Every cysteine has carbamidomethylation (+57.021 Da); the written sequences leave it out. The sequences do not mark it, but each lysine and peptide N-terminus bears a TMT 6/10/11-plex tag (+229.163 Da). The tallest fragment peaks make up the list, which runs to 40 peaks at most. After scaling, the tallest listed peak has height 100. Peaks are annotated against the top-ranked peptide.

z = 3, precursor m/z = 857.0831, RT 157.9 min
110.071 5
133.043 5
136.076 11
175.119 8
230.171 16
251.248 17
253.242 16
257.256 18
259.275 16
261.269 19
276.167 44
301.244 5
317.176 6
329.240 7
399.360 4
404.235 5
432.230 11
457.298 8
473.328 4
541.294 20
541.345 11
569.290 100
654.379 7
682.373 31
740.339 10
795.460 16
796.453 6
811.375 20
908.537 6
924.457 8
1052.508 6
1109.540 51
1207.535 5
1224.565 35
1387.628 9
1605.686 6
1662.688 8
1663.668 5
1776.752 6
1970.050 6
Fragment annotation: 175.119 -> y1, 276.167 -> y2, 740.339 -> y5, 811.375 -> y6, 924.457 -> y7, 1052.508 -> y8, 1109.540 -> y9, 1224.565 -> y10, 1387.628 -> y11, 432.230 -> b2, 569.290 -> b3, 682.373 -> b4, 795.460 -> b5, 908.537 -> b6, 1207.535 -> y10-NH3, 404.235 -> a2, 541.294 -> a3, 654.379 -> a4, 110.071 -> H immonium, 133.043 -> C(cam) immonium, 136.076 -> Y immonium, 230.171 -> tag ion
Best candidate: DSHILLGGCYN[Deamidated]GQIAYWDTR, 99%
Theoretical neutral mass: 2568.2270 Da
Observed mass: 2568.227 Da

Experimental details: The origin of the sample is Mytilus galloprovincialis. Experimental condition: run type: fraction series; material: gills; mixed conditions: control, solvent control (acetone) and TDCPP 10 µg/L at 7 and 28 days; extract: high pH reversed-phase peptide fraction; fraction: fraction 4. The digest was prepared with trypsin. Mass spectrometer: LTQ Orbitrap Elite.